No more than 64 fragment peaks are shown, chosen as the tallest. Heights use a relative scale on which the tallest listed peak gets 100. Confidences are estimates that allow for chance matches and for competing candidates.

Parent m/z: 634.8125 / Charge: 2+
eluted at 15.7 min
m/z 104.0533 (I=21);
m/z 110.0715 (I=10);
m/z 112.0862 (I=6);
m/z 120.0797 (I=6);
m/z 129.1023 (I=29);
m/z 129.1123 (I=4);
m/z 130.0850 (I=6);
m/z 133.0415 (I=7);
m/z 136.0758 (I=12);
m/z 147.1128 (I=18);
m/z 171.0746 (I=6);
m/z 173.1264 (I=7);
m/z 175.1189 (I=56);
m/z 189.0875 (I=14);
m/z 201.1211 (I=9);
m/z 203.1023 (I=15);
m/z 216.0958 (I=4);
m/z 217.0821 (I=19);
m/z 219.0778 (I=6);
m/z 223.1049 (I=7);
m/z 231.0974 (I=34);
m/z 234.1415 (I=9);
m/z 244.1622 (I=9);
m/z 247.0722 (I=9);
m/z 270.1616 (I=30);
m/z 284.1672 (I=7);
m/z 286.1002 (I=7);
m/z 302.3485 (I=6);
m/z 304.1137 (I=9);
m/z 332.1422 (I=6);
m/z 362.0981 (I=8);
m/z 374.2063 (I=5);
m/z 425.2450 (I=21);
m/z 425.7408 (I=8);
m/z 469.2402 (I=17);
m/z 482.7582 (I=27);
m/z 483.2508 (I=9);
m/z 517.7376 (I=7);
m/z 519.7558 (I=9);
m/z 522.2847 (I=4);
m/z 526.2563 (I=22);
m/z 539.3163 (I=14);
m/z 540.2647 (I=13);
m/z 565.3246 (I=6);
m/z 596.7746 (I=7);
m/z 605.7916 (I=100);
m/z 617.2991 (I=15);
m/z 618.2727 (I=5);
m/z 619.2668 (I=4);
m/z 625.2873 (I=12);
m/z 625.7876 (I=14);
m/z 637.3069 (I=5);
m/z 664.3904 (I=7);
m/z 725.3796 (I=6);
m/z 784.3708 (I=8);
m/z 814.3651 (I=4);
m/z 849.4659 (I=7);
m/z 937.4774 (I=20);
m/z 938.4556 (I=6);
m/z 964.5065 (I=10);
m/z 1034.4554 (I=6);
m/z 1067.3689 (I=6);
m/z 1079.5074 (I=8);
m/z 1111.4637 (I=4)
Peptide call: TETPDAEAAVHK (prob. 90%)
PTMs: none; Molecular formula: C53H85N15O21; Mass error: +4.7 ppm; Bonds covered: 5 of 11; Observed mass: 1267.610 Da
Peaks accounted for:
110.07	imm H
129.10	y1-H2O
130.09	y1-NH3
147.11	y1
203.10	a2
231.10	b2
284.17	y2
332.14	b3
469.24	y9(2+)
519.76	y10(2+)
725.38	y7
937.48	y9

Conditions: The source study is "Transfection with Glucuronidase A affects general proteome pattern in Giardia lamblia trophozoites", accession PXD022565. The sample under study is from Giardia duodenalis assemblage B. The sample: strain: WBC6; material: trophozoites; genotype: wild type (untransfected); medium: modified TYI-S-33. Digested with trypsin. The instrument was Q Exactive HF, and the fragmentation method was HCD.